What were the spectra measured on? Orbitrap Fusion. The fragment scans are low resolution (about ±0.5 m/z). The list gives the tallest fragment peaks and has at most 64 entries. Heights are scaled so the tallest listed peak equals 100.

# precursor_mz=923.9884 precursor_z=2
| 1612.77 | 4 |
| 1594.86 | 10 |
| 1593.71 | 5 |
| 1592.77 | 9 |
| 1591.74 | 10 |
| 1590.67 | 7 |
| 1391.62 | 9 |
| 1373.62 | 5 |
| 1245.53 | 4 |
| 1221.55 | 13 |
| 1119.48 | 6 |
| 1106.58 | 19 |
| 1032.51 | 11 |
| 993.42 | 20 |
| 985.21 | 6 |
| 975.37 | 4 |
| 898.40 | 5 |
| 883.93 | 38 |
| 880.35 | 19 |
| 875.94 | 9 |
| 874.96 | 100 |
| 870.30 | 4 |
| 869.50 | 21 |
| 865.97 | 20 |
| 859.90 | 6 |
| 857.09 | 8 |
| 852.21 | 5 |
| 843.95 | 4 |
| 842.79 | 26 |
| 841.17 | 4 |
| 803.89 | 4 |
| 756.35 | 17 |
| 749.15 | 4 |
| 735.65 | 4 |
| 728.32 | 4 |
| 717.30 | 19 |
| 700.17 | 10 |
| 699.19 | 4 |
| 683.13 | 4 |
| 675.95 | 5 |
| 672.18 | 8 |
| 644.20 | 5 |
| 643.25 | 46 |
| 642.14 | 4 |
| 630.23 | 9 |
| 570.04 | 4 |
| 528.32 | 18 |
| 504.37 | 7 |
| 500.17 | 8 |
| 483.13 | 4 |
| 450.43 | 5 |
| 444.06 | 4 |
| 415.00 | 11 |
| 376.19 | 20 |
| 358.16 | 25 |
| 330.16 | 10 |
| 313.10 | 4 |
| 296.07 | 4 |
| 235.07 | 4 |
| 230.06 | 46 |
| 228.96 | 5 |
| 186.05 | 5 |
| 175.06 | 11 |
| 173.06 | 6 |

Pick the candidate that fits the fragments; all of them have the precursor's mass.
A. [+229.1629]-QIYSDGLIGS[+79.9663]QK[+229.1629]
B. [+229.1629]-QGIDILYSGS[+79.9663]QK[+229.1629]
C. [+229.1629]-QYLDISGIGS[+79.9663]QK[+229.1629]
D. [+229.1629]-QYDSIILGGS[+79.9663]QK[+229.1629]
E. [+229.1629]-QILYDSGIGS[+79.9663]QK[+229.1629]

B
A count of matched b and y ions gives 6 for A, 12 for B, 9 for C, 6 for D and 8 for E.

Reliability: 0.90
Could also be: [+229.1629]-QGIDILYS[+79.9663]GSQK[+229.1629] (confidence 0.05)
Assigned peaks, taking the likeliest candidate: 376.19 (y1); 504.37 (y2); 728.32 (y4); 358.16 (b1); 415.00 (b2); 528.32 (b3); 643.25 (b4); 756.35 (b5); 869.50 (b6); 1032.51 (b7); 1119.48 (b8); 630.23 (y4-H3PO4); 717.30 (y5-H3PO4); 880.35 (y6-H3PO4); 993.42 (y7-H3PO4); 1106.58 (y8-H3PO4); 1221.55 (y9-H3PO4); 1391.62 (y11-H3PO4); 1245.53 (b10-H3PO4); 1373.62 (b11-H3PO4); 330.16 (a1); 500.17 (a3); 874.96 (parent-H3PO4^2); 644.20 (b4 isotope); 870.30 (b6 isotope)